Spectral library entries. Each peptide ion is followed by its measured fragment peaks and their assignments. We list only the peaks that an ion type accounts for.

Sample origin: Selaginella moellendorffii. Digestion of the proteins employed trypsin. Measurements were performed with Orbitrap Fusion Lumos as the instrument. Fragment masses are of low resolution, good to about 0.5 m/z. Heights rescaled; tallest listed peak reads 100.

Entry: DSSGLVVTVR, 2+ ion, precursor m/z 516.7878
274.35 10 [y2] / 375.26 21 [y3] / 460.44 36 [b5] / 474.41 43 [y4] / 475.39 11 [y4 13C]
507.60 100 [parent-H2O^2] / 559.40 31 [b6] / 573.49 49 [y5] / 574.50 16 [y5 13C] / 658.47 20 [b7]
686.65 10 [y6] / 743.64 12 [y7] / 759.56 10 [b8] / 830.69 21 [y8]
Match probability: 99%

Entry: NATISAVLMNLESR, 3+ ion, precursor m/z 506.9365
262.20 39 [y2] / 375.38 32 [y6^2] / 386.03 61 [b8^2] / 391.19 92 [y3] / 431.92 91 [y7^2]
451.27 85 [b9^2] / 481.36 30 [y8^2] / 558.42 16 [b6] / 565.14 100 [b11^2] / 618.43 85 [y5]
619.42 38 [y5 13C] / 657.55 95 [b7] / 667.71 94 [y12^2] / 749.59 93 [y6] / 750.57 25 [y6 13C]
770.67 67 [b8] / 771.61 20 [b8 13C] / 1015.79 27 [b10]
Match probability: 99%

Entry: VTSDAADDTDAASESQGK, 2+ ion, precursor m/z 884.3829
419.30 22 [y4] / 456.29 24 [b5-H2O] / 635.42 92 [y6] / 636.43 45 [y6 13C] / 660.46 33 [b7]
706.47 41 [y7] / 775.64 28 [b8] / 777.58 64 [y8] / 784.80 81 [y16^2] / 835.32 57 [y17^2]
991.63 49 [b10] / 993.72 100 [y10] / 994.71 36 [y10 13C] / 1108.70 52 [y11] / 1109.84 36 [y11 13C]
1133.70 29 [b12] / 1223.77 88 [y12] / 1294.83 85 [y13] / 1295.88 66 [y13 13C] / 1349.80 23 [b14]
1365.88 33 [y14]
Match probability: 99%

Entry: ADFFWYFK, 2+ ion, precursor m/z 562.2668
457.37 10 [y3] / 463.35 8 [b4-H2O] / 469.36 27 [y6^2] / 481.38 9 [b4] / 553.62 100 [parent-H2O^2]
643.46 30 [y4] / 644.50 16 [y4 13C] / 790.63 31 [y5] / 791.61 8 [y5 13C] / 937.62 39 [y6]
938.71 16 [y6 13C] / 1052.69 8 [y7]
Match probability: 99%

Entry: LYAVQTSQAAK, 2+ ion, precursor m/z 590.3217
277.25 5 [b2] / 447.42 7 [b4] / 504.53 5 [y5] / 534.00 5 [y10^2] / 575.55 14 [b5]
576.45 6 [b5 13C] / 581.61 100 [parent-H2O^2] / 605.52 12 [y6] / 606.54 5 [y6 13C] / 733.57 31 [y7]
734.58 10 [y7 13C] / 832.73 13 [y8] / 833.69 6 [y8 13C] / 903.67 32 [y9] / 904.66 20 [y9 13C]
1033.79 8 [b10]
Match probability: 99%